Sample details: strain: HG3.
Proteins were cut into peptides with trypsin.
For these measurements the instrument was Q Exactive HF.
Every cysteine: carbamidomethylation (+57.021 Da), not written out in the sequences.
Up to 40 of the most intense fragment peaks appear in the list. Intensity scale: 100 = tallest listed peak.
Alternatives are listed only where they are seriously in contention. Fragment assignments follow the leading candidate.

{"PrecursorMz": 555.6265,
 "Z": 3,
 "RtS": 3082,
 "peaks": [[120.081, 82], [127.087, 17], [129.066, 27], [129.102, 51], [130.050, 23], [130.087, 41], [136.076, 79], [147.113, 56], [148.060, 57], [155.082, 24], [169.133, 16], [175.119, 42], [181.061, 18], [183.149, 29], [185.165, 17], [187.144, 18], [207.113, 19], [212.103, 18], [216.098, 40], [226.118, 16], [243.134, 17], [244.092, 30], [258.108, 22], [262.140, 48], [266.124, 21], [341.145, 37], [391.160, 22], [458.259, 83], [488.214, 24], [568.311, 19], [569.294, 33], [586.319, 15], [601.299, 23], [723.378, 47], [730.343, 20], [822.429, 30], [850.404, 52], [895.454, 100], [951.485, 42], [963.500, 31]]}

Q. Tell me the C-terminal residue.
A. Lysine [K].

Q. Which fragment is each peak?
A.
120.081  immonium F
129.102  y1-18
130.087  y1-17
147.113  y1
183.149  a2
212.103  internal PGG
244.092  internal GGE
262.140  y2
341.145  internal PGGE
391.160  internal GGEF
458.259  y4
488.214  internal PGGEF
568.311  y5-18
569.294  y5-17
586.319  y5
601.299  b6
723.378  y6
951.485  y8

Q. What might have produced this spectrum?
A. LPGGEFIEVHQPVDK
Confidence: confident, 99%
Other possibilities: none

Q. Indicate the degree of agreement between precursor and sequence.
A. By calculation the m/z is 555.6263, which means an error of +0.4 ppm.